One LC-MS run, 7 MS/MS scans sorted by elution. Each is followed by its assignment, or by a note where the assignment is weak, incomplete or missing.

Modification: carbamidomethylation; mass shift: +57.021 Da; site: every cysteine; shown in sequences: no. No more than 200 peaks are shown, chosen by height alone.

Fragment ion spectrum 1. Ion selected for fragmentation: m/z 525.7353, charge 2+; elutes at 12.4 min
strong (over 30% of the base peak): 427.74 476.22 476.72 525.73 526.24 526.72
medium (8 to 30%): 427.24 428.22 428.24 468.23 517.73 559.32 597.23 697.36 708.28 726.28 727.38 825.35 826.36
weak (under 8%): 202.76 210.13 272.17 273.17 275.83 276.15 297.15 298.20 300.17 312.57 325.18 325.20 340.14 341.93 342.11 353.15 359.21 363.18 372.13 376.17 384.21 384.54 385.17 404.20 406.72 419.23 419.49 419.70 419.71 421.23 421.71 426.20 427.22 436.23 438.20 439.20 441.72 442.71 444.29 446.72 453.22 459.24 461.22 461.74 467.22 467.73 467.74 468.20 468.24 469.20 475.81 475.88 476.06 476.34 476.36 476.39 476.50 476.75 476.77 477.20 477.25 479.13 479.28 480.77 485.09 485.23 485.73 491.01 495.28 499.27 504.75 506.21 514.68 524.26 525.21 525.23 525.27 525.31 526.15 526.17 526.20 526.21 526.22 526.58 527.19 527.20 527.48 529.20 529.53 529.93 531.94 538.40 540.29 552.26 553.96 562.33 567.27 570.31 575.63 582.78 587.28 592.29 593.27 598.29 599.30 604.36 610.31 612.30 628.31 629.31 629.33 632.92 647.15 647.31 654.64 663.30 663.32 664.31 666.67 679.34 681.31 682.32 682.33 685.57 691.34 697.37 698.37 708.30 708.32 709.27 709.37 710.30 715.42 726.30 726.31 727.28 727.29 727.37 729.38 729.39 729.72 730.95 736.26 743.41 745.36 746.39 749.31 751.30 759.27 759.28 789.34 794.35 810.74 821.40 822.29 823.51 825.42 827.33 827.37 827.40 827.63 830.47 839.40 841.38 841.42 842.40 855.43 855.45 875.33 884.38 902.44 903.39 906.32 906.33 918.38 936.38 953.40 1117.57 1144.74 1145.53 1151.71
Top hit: PQVEASS[+79.9663]PR 0.60; PQVEAS[+79.9663]SPR 0.40
The site of the modification is ambiguous.
Fragment matches (best match): 272.17 (y2); 597.23 (y5); 726.28 (y6); 825.35 (y7); 953.40 (y8); 477.20 (y8^2); 325.18 (b3); 612.30 (b6); 428.22 (y4-H3PO4); 499.27 (y5-H3PO4); 628.31 (y6-H3PO4); 708.28 (y6-H2O); 727.38 (y7-H3PO4); 855.45 (y8-H3PO4); 936.38 (y8-NH3); 468.20 (y8-H2O^2); 681.31 (b7-H3PO4); 476.75 (p-H3PO4^2); 525.73 (p^2); 477.25 (p-H3PO4^2+i); 629.31 (y6-H3PO4+i); 709.27 (y6-H2O+i); 727.28 (y6+i)

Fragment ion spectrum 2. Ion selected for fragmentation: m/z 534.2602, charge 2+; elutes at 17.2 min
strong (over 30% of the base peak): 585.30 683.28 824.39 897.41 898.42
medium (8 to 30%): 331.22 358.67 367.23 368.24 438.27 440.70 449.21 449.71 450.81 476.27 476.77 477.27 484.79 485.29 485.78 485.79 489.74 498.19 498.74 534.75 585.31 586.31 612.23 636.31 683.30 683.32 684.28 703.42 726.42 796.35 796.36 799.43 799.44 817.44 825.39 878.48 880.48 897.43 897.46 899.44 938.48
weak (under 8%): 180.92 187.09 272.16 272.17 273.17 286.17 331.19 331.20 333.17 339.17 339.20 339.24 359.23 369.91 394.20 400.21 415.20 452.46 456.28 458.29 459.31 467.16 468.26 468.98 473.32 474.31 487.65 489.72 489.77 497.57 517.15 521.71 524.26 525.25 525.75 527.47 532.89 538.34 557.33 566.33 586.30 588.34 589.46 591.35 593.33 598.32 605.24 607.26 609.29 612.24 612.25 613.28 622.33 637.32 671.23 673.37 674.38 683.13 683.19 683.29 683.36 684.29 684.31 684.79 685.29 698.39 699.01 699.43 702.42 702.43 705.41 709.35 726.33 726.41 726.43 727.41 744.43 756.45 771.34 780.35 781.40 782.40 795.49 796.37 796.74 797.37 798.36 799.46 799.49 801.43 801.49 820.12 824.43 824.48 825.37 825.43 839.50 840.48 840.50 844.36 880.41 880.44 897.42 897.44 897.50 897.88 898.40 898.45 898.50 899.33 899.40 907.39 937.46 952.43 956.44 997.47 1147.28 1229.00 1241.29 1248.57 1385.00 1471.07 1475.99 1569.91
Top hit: AVTIANS[+79.9663]PSK 0.95; AVTIANSPS[+79.9663]K 0.05
The site of the modification is ambiguous.
Mass error: -0.1 ppm
Intensity explained: 28%
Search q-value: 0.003
Fragment matches (best match): 331.20 (y3); 498.19 (y4); 612.23 (y5); 683.28 (y6); 796.36 (y7); 897.41 (y8); 449.21 (y8^2); 498.74 (y9^2); 272.16 (b3); 456.28 (b5); 400.21 (y4-H3PO4); 585.30 (y6-H3PO4); 698.39 (y7-H3PO4); 799.43 (y8-H3PO4); 489.74 (y9-H2O^2); 367.23 (b4-H2O); 438.27 (b5-H2O); 525.25 (p-H2O^2); 525.75 (p-NH3^2); 586.30 (y6-H3PO4+i); 797.37 (y7+i)

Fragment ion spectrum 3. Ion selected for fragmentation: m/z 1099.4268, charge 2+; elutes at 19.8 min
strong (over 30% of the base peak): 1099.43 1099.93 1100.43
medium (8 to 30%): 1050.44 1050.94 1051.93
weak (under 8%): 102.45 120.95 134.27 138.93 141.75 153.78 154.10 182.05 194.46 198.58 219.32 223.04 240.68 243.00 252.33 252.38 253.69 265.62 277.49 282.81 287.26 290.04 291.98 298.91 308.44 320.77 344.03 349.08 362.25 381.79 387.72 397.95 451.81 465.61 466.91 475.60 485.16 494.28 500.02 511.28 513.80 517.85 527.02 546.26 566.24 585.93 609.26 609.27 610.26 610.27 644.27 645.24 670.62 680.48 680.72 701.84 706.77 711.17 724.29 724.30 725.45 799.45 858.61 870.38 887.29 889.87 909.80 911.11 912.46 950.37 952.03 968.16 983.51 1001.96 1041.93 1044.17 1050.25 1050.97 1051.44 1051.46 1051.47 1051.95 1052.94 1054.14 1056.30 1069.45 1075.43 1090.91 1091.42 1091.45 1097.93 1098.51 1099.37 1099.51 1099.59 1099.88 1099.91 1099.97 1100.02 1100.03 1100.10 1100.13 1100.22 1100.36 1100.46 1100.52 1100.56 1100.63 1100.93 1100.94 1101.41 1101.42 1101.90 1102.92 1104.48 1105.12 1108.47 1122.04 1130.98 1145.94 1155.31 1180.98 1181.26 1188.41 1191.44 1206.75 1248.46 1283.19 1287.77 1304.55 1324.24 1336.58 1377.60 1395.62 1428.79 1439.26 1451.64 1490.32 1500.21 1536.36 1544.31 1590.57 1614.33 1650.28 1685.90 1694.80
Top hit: no reliable match

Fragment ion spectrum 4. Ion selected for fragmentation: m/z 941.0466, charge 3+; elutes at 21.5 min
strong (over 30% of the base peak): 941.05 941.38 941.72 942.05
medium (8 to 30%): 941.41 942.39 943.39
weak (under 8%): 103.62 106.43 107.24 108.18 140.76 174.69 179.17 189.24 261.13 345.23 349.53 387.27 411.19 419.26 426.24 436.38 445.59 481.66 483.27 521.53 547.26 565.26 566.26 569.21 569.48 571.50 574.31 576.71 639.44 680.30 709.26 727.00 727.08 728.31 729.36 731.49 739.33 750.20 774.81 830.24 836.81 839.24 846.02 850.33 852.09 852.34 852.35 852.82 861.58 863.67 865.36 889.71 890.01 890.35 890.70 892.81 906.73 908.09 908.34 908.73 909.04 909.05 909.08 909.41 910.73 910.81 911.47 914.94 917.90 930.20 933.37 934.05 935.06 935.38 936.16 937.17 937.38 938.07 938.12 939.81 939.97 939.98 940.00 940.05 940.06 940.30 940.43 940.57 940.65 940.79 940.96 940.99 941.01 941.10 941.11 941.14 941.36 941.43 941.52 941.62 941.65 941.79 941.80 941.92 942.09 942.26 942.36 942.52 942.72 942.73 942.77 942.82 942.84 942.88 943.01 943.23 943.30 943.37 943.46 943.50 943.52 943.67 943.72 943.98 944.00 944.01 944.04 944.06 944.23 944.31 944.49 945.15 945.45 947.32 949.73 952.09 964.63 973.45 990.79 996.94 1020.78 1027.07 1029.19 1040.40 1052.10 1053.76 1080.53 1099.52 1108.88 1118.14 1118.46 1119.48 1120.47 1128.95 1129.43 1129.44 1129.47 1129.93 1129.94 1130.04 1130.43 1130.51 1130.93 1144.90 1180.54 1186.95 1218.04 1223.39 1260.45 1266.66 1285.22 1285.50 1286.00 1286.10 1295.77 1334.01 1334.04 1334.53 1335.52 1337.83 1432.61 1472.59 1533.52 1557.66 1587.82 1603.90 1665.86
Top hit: GPPPTDPY[+79.9663]GRPPPY[+79.9663]DRGDY[+79.9663]GPPGR 0.80; something unlisted 0.20
Fragment matches: 426.24 (y4); 483.27 (y5); 852.34 (y14^2); 1128.95 (y18^2); 1285.50 (y21^2); 1334.04 (y22^2); 565.26 (b6); 709.26 (y6-NH3); 547.26 (b6-H2O); 935.06 (p-H2O^3); 935.38 (p-NH3^3); 941.05 (p^3); 566.26 (b6+i); 1129.44 (y18^2+i); 1129.94 (y18^2+2i); 1286.00 (y21^2+i)

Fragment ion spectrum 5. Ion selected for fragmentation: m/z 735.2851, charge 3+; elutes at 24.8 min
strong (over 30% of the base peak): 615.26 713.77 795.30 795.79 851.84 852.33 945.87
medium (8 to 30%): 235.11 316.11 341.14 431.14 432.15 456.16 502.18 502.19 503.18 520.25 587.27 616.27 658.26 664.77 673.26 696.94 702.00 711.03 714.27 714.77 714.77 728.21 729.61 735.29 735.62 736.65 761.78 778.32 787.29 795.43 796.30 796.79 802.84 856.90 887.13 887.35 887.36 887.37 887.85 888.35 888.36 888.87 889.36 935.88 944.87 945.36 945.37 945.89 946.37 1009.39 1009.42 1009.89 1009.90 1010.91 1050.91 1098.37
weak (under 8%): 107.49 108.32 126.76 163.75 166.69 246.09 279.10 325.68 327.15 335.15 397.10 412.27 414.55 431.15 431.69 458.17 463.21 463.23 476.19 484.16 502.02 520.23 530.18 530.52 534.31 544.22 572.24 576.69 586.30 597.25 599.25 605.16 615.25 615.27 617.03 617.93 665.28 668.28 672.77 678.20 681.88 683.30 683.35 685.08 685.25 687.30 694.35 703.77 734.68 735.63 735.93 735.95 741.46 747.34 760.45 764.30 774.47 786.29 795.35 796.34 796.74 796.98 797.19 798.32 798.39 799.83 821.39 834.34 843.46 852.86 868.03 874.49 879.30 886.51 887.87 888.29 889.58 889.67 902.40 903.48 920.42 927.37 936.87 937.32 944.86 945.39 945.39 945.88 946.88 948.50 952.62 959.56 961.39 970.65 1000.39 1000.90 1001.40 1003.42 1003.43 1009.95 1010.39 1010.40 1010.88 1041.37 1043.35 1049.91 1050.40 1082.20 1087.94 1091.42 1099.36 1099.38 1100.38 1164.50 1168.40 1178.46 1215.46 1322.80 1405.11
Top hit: DAEDAIYGRN[+0.9840]GY[+79.9663]DYGQCR 0.90
Mass error: +0.9 ppm
Intensity explained: 51%
Fragment matches: 335.15 (y2); 463.21 (y3); 520.23 (y4); 683.30 (y5); 798.32 (y6); 1041.37 (y7); 1098.37 (y8); 685.25 (y10^2); 713.77 (y11^2); 795.30 (y12^2); 851.84 (y13^2); 887.36 (y14^2); 944.87 (y15^2); 1009.39 (y16^2); 673.26 (y16^3); 696.94 (y17^3); 316.11 (b3); 431.14 (b4); 502.18 (b5); 615.26 (b6); 778.32 (b7); 703.77 (b12^2); 786.29 (y12-H2O^2); 935.88 (y15-H2O^2); 1000.39 (y16-H2O^2); 484.16 (b5-H2O); 597.25 (b6-H2O); 587.27 (a6); 729.61 (p-NH3^3); 735.29 (p^3); 616.27 (b6+i); 714.27 (y11^2+i); 714.77 (y11^2+2i); 714.77 (y11^2+2i); 735.63 (p^3+i); 795.79 (y12^2+i); 796.30 (y12^2+2i); 887.85 (y14^2+i); 888.35 (y14^2+2i); 945.37 (y15^2+i); 1000.90 (y16-H2O^2+i); 1001.40 (y16-H2O^2+2i); 1009.89 (y16^2+i); 1009.90 (y16^2+i); 1010.39 (y16^2+2i); 1010.40 (y16^2+2i); 1010.91 (y16^2+3i); 1099.38 (y8+i); 1100.38 (y8+2i)

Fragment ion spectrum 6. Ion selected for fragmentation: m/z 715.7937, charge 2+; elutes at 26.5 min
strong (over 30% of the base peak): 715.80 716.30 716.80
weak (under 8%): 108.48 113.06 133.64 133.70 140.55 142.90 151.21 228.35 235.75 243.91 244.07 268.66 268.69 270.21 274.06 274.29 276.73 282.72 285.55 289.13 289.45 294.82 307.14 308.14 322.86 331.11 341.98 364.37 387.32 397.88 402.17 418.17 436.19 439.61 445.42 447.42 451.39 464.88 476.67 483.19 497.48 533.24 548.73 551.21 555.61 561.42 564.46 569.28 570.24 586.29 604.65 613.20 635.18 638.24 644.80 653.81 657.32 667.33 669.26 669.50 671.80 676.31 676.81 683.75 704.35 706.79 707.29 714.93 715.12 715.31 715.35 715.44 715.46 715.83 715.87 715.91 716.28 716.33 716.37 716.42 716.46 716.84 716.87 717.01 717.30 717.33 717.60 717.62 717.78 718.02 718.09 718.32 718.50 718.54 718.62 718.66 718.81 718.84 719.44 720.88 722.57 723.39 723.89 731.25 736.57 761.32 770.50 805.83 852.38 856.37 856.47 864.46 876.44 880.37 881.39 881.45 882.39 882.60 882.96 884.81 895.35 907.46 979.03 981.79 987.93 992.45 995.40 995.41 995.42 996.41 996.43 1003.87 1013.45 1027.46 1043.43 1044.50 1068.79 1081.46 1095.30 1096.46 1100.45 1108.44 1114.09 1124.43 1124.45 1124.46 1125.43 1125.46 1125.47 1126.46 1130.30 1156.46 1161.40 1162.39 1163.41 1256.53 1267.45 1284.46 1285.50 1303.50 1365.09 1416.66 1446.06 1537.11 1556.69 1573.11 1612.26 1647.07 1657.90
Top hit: RIY[+79.9663]GFYDECK 0.90; RIYGFY[+79.9663]DECK 0.05
The site of the modification is ambiguous.
Mass error: -0.6 ppm
Intensity explained: 6%
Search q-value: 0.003
Fragment matches (best match): 307.14 (y2); 436.19 (y3); 551.21 (y4); 1161.40 (y8); 570.24 (b4); 880.37 (b6); 995.40 (b7); 1124.45 (b8); 1284.46 (b9); 289.13 (y2-H2O); 418.17 (y3-H2O); 1267.45 (b9-NH3); 852.38 (a6); 706.79 (p-H2O^2); 707.29 (p-H2O^2+i); 1125.46 (b8+i); 1126.46 (b8+2i); 1162.39 (y8+i)

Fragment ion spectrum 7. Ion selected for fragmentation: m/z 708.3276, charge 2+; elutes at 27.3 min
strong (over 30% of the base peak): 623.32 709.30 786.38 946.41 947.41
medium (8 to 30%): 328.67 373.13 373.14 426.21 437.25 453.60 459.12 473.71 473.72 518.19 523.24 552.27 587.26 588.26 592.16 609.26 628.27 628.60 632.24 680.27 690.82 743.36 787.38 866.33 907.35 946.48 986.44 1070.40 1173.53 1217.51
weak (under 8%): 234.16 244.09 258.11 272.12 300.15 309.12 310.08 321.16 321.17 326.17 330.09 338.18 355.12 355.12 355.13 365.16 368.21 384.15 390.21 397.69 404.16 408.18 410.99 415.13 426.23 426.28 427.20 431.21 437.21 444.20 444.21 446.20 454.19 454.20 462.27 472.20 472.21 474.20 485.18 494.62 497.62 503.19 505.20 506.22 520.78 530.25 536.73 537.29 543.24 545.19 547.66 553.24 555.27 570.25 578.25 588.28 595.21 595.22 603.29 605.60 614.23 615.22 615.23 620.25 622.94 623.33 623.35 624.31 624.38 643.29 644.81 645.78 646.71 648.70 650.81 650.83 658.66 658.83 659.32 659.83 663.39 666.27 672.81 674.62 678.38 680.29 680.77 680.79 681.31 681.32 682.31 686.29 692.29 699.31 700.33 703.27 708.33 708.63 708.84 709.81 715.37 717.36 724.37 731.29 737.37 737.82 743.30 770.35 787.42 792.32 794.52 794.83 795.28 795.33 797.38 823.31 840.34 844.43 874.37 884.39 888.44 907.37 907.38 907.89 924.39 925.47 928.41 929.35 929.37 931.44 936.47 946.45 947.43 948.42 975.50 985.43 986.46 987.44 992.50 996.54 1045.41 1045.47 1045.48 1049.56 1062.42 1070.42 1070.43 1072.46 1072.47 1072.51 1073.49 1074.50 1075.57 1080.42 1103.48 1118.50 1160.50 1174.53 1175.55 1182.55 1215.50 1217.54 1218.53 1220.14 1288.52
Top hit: no reliable match

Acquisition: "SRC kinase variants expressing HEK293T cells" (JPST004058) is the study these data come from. In terms of species, the sample is from Homo sapiens. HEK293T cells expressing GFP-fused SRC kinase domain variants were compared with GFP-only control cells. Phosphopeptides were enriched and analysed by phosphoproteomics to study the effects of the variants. The sample: strain: HEK293T; material: cell lysate; extract: TiO2 phosphopeptide enrichment. Digestion: trypsin.